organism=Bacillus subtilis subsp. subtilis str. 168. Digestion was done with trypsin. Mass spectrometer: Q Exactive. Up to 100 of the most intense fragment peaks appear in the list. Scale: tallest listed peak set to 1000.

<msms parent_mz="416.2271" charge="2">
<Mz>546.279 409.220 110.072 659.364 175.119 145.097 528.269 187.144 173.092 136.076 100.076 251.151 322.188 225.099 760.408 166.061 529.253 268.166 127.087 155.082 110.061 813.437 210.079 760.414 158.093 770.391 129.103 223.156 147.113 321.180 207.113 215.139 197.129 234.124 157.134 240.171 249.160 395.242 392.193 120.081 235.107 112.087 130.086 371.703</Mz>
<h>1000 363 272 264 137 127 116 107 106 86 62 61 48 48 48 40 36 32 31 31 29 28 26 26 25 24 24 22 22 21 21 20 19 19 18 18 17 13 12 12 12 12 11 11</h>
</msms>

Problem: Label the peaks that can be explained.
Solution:
110.072,immonium H
112.087,immonium R-NH3
120.081,immonium F
145.097,a2
155.082,b2-H2O
158.093,y1-NH3
173.092,b2
175.119,y1
187.144,int(TI-CO)
197.129,int(TI-H2O)
207.113,int(SF-CO)
215.139,int(TI)
223.156,int(IH-CO)
225.099,int(HS)
235.107,int(SF)
251.151,int(IH)
268.166,b3-H2O
321.180,y5-H2O^2
322.188,y2
371.703,y6-H2O^2
392.193,y3-NH3
409.220,y3
528.269,y4-H2O
529.253,y4-NH3
546.279,y4
659.364,y5
760.408,y6

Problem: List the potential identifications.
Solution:
1. ATIHSFR, probability 99%

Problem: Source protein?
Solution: Sporulation-control protein spo0M (spo0M, P71088), residues 72 to 78.